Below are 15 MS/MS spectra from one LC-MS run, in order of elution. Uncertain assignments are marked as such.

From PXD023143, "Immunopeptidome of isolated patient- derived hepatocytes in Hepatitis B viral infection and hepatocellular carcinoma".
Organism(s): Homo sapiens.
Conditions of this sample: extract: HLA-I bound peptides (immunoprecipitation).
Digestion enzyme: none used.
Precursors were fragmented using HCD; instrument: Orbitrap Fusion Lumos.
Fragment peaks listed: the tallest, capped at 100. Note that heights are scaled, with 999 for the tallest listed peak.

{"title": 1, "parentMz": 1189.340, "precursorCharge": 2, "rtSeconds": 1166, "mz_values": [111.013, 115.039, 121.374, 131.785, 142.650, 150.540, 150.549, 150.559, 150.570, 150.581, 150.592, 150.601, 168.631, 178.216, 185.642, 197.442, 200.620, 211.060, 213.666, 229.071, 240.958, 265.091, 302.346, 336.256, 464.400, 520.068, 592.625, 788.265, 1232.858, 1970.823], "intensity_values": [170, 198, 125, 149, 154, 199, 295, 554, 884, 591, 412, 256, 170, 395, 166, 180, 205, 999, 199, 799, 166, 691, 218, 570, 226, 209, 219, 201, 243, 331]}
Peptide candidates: none found
Observed mass: 2376.665 Da

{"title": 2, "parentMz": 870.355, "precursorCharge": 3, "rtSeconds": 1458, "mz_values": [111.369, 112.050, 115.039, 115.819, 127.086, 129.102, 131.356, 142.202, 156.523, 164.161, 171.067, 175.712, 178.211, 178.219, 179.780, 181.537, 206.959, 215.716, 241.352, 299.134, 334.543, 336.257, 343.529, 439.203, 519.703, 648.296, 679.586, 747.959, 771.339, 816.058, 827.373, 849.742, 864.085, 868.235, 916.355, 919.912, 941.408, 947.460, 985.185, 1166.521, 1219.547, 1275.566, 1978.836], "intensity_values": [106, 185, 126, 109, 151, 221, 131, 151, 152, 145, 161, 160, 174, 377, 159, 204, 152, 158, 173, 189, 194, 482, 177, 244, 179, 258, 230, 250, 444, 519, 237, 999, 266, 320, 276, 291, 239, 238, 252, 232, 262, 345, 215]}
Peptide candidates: unknown
Observed mass: 2608.043 Da

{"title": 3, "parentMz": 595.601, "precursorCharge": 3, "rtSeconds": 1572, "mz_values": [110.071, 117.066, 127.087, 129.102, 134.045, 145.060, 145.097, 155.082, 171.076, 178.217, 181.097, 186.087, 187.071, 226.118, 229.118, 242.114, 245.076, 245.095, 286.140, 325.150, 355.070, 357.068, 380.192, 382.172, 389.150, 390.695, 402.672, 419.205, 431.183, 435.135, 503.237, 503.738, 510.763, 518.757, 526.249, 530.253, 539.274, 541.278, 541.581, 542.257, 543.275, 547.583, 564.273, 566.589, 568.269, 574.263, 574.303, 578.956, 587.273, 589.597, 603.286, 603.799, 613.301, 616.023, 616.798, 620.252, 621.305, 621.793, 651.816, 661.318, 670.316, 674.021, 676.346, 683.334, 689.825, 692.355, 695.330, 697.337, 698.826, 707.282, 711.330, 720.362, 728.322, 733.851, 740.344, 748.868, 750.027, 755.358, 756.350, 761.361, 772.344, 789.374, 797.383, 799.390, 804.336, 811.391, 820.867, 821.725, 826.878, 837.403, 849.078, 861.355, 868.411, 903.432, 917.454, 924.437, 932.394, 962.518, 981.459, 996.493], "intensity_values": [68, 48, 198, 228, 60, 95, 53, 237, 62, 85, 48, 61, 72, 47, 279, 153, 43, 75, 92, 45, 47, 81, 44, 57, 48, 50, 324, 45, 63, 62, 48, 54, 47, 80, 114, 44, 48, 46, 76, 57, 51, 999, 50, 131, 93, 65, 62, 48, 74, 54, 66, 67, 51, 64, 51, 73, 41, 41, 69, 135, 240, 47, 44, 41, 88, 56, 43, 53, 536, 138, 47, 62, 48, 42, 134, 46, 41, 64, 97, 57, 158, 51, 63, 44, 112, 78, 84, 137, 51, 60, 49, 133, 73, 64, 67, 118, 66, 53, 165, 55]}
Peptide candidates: not identified
Observed mass: 1783.781 Da

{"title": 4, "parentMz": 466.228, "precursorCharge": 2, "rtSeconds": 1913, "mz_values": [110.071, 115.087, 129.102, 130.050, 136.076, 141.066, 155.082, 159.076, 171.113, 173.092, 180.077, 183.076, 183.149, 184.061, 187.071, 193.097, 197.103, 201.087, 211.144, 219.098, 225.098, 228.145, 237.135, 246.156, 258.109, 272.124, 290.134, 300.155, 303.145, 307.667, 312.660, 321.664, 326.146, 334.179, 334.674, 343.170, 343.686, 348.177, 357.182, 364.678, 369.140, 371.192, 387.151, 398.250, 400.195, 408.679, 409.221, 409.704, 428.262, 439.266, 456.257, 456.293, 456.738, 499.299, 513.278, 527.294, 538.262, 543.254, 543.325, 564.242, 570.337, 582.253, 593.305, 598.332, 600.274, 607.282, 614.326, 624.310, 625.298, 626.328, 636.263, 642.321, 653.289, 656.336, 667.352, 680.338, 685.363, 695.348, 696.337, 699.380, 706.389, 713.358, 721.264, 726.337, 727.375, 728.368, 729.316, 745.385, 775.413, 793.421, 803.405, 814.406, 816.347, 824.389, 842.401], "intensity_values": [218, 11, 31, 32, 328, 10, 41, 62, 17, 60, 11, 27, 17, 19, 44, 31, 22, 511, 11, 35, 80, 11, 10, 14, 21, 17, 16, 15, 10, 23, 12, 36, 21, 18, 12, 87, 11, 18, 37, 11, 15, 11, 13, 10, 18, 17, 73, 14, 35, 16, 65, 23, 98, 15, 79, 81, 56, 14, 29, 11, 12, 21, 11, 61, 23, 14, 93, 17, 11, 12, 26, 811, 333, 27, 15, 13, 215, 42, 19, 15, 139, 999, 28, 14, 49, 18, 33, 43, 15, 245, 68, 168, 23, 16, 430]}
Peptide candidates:
1. DARIGEAEA (highly likely, 95%)
Formula: C37H62N12O16; Calculated monoisotopic mass: 930.4407 Da; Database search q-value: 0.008; Species: Homo sapiens; Observed mass: 930.441 Da; Order not fixed by the main ion series: D1-A2
Identified fragments: {"y2": 219.10, "y3": 290.13, "y7": 745.39, "b2": 187.07, "b3": 343.17, "b4": 456.26, "b5": 513.28, "b6": 642.32, "b6^2": 321.66, "b7": 713.36, "b7^2": 357.18, "b8": 842.40, "y2-18": 201.09, "y3-18": 272.12, "y7-18": 727.38, "b3-17": 326.15, "b6-18": 624.31, "b6-17": 625.30, "b6-18^2": 312.66, "b7-18": 695.35, "b7-17": 696.34, "b7-18^2": 348.18, "b8-18": 824.39, "a2": 159.08, "a4": 428.26, "a6": 614.33, "a7": 685.36, "a8": 814.41, "IG internal": 171.11, "AR internal": 228.15, "GEA internal": 258.11, "IGE internal": 300.16, "IGEA internal": 371.19, "GEAE internal": 387.15, "ARIG internal": 398.25}

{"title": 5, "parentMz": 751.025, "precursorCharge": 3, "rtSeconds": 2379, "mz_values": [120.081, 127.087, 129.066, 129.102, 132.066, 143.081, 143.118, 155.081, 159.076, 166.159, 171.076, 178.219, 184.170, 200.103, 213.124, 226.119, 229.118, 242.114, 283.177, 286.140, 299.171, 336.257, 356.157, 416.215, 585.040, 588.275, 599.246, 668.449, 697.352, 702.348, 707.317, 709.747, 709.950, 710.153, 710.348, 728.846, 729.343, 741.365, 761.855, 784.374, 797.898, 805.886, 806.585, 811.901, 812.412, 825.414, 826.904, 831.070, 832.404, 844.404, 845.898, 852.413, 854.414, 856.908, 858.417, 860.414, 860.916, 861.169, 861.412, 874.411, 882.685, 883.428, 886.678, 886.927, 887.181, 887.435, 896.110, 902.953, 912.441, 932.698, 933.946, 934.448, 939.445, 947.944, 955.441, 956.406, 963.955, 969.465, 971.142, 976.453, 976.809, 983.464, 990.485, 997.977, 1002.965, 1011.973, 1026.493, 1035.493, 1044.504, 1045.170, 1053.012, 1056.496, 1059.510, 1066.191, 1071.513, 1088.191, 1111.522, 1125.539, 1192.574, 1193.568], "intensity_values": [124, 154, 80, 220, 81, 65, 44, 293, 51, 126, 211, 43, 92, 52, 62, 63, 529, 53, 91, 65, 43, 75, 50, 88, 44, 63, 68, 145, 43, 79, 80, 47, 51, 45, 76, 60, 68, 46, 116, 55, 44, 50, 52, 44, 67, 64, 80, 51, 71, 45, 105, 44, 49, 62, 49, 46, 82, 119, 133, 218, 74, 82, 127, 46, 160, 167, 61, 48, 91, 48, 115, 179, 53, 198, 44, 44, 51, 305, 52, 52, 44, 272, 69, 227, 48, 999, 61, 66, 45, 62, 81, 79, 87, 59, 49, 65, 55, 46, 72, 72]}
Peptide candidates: unidentified
Observed mass: 2250.053 Da

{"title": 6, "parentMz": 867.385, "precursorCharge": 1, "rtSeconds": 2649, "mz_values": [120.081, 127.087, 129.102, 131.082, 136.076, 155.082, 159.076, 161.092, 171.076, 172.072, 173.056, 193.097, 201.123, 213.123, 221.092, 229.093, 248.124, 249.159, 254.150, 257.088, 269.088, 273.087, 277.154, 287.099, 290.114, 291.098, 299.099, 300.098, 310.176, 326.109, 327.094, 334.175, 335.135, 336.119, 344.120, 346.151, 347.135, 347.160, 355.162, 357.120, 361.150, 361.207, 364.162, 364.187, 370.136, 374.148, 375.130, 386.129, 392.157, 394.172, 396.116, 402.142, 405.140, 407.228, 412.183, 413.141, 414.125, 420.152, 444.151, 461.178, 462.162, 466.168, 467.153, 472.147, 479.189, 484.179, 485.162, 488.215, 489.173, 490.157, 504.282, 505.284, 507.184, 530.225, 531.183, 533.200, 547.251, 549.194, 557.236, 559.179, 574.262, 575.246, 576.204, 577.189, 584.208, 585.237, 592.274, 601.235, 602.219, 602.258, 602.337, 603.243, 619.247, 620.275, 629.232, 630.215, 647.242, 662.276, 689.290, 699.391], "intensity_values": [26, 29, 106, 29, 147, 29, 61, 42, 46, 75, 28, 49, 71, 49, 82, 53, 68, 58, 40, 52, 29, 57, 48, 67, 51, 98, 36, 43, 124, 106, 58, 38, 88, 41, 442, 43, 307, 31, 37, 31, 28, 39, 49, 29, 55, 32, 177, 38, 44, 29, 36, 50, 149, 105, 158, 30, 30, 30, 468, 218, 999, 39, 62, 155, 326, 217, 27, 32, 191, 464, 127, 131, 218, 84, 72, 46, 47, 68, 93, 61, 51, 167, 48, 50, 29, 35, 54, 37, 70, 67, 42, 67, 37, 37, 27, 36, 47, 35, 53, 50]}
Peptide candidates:
1. DGNGYISAA (highly likely, 95%)
Formula: C36H54N10O15; Calculated monoisotopic mass: 866.3770 Da; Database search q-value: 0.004; Species: Homo sapiens; Observed mass: 866.378 Da; Order not fixed by the main ion series: D1-G2
Identified fragments: {"y2": 161.09, "y3": 248.12, "y4": 361.21, "b2": 173.06, "b3": 287.10, "b4": 344.12, "b5": 507.18, "b4-18": 326.11, "b4-17": 327.09, "b5-18": 489.17, "b5-17": 490.16, "b6-18": 602.26, "b6-17": 603.24, "b7-18": 689.29, "a5": 479.19, "GNG internal": 229.09, "GYI internal": 334.18, "NGY internal": 335.14, "YIS internal": 364.19, "GNGY internal": 392.16, "imm(Y)": 136.08}

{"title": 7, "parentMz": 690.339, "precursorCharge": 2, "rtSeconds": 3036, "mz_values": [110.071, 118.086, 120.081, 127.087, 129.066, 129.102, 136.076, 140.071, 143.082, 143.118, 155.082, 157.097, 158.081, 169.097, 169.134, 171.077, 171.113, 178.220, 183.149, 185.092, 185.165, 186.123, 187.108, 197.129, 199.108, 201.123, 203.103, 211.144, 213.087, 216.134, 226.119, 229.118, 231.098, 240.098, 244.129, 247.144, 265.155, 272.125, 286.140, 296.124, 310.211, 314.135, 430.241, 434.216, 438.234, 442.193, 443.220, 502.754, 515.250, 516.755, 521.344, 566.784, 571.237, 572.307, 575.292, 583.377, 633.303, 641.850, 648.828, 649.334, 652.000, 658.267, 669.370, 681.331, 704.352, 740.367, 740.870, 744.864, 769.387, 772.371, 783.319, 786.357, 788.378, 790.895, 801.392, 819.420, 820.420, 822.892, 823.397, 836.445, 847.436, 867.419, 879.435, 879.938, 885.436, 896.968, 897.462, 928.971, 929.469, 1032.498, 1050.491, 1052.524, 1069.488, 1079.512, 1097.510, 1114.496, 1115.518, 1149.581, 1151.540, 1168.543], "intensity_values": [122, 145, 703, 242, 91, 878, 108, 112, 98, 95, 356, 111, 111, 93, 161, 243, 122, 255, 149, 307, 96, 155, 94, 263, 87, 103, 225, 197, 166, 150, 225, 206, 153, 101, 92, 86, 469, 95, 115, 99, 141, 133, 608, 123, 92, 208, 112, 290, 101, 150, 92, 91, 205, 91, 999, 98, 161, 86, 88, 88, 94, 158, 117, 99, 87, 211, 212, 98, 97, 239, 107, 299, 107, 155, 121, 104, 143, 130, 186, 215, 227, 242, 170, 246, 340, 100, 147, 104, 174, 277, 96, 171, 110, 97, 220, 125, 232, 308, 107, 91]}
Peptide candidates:
1. ETPSEQESKVFV (highly likely, 90%)
Formula: C60H94N14O23; Calculated monoisotopic mass: 1378.6616 Da; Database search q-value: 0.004; Species: Homo sapiens; Observed mass: 1378.663 Da; Order not fixed by the main ion series: E1-T2, S4-E5, Q6-V10
Identified fragments: {"y1": 118.09, "y2": 265.16, "y7": 836.45, "y9": 1052.52, "y10": 1149.58, "y10^2": 575.29, "b2": 231.10, "b10": 1115.52, "y2-18": 247.14, "y7-17": 819.42, "y10-17^2": 566.78, "b2-18": 213.09, "b7-18": 783.32, "b10-18": 1097.51, "a2": 203.10, "parent-18^2": 681.33, "TPS internal": 286.14, "PSE-18 internal": 296.12, "PSE internal": 314.14, "PSEQ internal": 442.19, "PSEQE internal": 571.24, "PSEQES internal": 658.27, "imm(F)": 120.08}

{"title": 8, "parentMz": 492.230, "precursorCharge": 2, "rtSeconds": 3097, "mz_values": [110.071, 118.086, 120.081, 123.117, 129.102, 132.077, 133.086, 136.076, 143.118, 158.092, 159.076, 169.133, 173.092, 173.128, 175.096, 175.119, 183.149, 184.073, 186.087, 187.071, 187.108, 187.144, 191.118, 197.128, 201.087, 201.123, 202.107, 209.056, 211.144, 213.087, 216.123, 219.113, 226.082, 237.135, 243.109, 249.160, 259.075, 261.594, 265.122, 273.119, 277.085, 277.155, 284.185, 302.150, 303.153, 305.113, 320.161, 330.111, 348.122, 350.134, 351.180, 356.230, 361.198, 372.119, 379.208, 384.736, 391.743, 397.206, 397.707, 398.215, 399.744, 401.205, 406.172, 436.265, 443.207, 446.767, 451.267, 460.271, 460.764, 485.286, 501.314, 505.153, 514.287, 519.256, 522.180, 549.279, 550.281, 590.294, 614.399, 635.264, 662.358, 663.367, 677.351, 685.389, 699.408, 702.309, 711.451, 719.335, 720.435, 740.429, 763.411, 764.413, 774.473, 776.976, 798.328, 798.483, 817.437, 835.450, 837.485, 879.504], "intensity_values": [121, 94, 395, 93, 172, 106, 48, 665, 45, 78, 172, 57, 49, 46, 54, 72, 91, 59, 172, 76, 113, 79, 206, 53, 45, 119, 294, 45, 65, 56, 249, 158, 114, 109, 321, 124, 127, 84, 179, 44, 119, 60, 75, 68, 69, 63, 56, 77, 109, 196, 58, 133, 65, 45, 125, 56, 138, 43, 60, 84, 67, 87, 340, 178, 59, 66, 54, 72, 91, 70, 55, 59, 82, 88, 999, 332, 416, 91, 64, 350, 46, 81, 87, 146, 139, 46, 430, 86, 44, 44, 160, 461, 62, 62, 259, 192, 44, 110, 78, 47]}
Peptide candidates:
1. NQYIAEM(+15.99)V (highly likely, 95%)
Formula: C42H66N10O15S; Calculated monoisotopic mass: 982.4430 Da; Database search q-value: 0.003; Species: Homo sapiens; Observed mass: 982.445 Da; Order not fixed by the main ion series: N1-Q2
Identified fragments: {"y1": 118.09, "y2": 265.12, "b2": 243.11, "b3": 406.17, "b4": 519.26, "b5": 590.29, "b6": 719.34, "y2-64": 201.12, "y4-64": 401.21, "y5-64": 514.29, "y6-64": 677.35, "b2-17": 226.08, "b6-17": 702.31, "imm(Y)": 136.08}

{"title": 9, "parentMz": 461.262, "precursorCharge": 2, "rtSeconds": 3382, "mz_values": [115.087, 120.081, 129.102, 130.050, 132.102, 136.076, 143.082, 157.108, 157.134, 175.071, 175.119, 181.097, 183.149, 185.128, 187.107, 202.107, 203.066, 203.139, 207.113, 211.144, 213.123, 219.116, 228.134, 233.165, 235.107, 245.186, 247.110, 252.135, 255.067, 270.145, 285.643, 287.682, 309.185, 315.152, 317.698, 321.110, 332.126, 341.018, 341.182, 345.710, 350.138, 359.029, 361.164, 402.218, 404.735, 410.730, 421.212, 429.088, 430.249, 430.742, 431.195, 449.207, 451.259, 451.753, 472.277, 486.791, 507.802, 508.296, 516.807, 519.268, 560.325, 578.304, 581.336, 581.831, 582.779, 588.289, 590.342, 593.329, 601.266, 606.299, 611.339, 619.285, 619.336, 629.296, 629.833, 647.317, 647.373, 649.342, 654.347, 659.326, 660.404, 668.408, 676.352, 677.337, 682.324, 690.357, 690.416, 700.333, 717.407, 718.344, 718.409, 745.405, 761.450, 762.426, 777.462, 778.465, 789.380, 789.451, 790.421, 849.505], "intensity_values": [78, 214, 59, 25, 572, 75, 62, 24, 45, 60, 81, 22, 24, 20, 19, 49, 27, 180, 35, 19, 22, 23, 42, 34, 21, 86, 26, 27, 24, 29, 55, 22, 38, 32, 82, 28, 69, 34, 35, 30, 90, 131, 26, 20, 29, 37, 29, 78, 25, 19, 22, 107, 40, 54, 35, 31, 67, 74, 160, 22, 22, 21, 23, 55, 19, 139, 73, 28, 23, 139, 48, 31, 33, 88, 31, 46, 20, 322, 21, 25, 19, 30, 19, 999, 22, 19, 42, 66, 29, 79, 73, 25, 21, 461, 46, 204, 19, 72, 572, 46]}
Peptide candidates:
1. RQFSSALI (more likely than not, 80%)
Observed mass: 920.509 Da
Identified fragments: {"y1": 132.10, "y2": 245.19, "b4": 519.27, "b5": 606.30, "b6": 677.34, "b7": 790.42, "y5-18": 472.28, "b5-18": 588.29, "b6-18": 659.33, "a5": 578.30, "a6": 649.34, "a7": 762.43, "imm(F)": 120.08}

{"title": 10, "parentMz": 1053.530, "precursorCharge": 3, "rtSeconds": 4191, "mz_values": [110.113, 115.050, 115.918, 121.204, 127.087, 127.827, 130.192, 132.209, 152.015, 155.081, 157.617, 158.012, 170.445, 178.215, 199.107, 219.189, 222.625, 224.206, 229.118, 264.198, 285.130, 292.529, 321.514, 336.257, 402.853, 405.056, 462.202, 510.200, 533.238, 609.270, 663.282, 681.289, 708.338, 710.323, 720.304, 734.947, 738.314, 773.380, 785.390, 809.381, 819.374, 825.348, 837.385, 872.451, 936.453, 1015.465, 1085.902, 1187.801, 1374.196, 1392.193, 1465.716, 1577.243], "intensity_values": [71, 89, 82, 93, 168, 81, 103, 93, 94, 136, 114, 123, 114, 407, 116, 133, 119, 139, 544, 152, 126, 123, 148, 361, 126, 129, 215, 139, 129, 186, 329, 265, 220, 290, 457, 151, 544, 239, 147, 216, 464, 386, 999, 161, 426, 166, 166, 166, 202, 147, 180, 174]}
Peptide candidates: no peptide assigned
Observed mass: 3157.568 Da

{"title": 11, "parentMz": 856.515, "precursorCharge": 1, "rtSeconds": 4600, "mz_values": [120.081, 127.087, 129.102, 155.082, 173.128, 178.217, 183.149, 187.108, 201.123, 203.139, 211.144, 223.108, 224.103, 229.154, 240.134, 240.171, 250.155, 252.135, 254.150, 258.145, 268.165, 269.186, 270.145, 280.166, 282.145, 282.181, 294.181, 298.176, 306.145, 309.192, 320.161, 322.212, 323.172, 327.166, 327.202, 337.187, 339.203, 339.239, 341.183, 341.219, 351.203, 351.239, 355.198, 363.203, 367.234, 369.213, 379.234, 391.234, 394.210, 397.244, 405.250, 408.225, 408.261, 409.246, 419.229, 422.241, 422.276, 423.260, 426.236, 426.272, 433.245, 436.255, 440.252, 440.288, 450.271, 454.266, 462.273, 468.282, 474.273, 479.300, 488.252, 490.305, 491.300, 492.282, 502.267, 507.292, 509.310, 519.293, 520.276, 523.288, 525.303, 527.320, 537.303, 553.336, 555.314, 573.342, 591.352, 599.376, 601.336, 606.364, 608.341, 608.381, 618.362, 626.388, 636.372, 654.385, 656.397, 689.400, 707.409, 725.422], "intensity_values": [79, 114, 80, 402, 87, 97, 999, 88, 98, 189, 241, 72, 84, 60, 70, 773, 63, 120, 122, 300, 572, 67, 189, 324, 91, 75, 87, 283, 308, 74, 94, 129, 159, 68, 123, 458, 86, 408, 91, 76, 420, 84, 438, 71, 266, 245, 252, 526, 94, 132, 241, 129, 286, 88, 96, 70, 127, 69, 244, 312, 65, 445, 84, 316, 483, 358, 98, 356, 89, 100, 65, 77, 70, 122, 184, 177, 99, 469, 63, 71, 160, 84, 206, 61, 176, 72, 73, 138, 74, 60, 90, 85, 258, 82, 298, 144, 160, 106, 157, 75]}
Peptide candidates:
1. TVGPISVAI (highly likely, 90%)
Formula: C39H69N9O12; Calculated monoisotopic mass: 855.5066 Da; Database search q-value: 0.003; Species: Homo sapiens; Observed mass: 855.508 Da; Order not fixed by the main ion series: T1-V2
Identified fragments: {"y2": 203.14, "y6": 599.38, "y7": 656.40, "b2": 201.12, "b3": 258.15, "b4": 355.20, "b5": 468.28, "b6": 555.31, "b7": 654.39, "b8": 725.42, "b4-18": 337.19, "b5-18": 450.27, "b6-18": 537.30, "b7-18": 636.37, "b8-18": 707.41, "a2": 173.13, "a4": 327.20, "a5": 440.29, "a6": 527.32, "a7": 626.39, "VGP internal": 254.15, "GPI internal": 268.17, "PIS-18 internal": 280.17, "PIS internal": 298.18, "VGPI internal": 367.23, "PISV internal": 397.24}

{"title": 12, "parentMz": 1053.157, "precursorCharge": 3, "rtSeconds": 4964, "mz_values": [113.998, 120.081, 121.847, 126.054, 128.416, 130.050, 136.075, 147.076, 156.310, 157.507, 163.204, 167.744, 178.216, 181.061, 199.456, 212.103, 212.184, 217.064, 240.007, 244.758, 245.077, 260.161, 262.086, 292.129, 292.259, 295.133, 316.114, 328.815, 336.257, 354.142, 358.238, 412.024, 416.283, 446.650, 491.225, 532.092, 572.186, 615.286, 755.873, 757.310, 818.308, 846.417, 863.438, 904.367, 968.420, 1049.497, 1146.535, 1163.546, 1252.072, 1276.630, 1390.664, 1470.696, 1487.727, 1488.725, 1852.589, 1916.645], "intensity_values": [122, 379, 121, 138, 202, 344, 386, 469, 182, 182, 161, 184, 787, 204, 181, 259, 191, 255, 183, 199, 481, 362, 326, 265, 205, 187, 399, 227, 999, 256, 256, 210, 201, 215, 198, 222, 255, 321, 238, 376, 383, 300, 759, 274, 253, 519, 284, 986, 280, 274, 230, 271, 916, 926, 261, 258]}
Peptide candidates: no peptide assigned
Observed mass: 3156.449 Da

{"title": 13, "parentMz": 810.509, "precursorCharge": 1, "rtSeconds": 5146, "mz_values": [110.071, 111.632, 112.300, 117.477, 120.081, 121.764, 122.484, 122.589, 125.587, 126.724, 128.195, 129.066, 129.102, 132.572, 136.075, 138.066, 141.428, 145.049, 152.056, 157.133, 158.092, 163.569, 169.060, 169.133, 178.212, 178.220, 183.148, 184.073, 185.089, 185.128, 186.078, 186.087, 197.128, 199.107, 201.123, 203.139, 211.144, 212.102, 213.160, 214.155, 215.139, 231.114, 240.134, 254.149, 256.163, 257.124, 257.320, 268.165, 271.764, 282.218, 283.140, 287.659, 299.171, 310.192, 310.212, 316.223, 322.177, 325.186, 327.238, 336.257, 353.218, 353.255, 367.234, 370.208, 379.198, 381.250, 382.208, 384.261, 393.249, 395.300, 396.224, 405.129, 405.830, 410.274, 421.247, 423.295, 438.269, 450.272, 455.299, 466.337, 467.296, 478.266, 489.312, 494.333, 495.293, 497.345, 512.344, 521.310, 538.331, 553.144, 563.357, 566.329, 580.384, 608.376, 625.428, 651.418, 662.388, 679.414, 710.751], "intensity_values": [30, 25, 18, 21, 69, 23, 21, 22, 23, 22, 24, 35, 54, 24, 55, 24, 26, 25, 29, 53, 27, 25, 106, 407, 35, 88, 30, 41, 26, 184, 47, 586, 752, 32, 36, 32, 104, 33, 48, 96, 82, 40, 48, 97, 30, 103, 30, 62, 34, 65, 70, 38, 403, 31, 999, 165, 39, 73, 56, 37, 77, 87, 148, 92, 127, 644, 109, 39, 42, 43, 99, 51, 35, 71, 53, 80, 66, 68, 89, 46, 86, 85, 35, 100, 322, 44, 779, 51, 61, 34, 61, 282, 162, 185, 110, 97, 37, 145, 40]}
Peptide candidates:
1. GQLPVLAI (highly likely, 90%)
Formula: C38H67N9O10; Calculated monoisotopic mass: 809.5011 Da; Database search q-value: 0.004; Species: Homo sapiens; Observed mass: 809.502 Da; Order not fixed by the main ion series: G1-Q2
Identified fragments: {"y2": 203.14, "y3": 316.22, "y5": 512.34, "y6": 625.43, "b2": 186.09, "b3": 299.17, "b4": 396.22, "b5": 495.29, "b6": 608.38, "b7": 679.41, "y2-18": 185.13, "b4-17": 379.20, "b5-17": 478.27, "b7-17": 662.39, "a2": 158.09, "a5": 467.30, "a6": 580.38, "a7": 651.42, "LPV internal": 310.21, "PVLA internal": 381.25, "LPVL internal": 423.30, "QLPV internal": 438.27}

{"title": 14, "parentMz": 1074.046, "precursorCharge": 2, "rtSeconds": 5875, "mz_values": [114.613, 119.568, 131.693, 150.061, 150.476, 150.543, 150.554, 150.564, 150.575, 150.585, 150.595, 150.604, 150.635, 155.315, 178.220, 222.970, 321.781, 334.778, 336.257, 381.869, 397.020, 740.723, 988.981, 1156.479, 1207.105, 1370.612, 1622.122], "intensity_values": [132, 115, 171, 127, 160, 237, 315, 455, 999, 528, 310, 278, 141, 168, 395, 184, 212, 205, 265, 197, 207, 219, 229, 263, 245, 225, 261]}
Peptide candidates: not identified
Observed mass: 2146.077 Da

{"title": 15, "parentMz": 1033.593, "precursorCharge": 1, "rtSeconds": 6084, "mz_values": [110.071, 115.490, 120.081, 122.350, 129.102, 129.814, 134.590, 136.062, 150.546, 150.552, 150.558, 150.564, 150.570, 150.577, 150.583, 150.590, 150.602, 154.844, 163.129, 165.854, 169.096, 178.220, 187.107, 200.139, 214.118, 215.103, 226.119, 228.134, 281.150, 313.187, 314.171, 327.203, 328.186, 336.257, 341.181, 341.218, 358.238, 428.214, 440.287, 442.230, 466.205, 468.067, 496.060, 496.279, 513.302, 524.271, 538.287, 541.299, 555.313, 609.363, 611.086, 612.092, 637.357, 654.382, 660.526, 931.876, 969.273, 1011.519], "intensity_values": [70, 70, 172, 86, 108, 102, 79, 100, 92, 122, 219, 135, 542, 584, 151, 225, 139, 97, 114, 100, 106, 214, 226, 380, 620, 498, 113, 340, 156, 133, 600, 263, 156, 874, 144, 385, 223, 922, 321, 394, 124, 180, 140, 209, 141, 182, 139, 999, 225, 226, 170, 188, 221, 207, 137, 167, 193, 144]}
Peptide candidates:
1. DVVNILVYV (highly likely, 95%)
Formula: C49H80N10O14; Calculated monoisotopic mass: 1032.5855 Da; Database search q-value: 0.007; Species: Homo sapiens; Observed mass: 1032.586 Da; Order not fixed by the main ion series: D1-V2, Y8-V9
Identified fragments: {"y2": 281.15, "b2": 215.10, "b3": 314.17, "b4": 428.21, "b5": 541.30, "b6": 654.38, "b5-17": 524.27, "b6-17": 637.36, "a2": 187.11, "a5": 513.30, "VVN internal": 313.19, "VNI internal": 327.20, "NIL internal": 341.22, "VNIL internal": 440.29}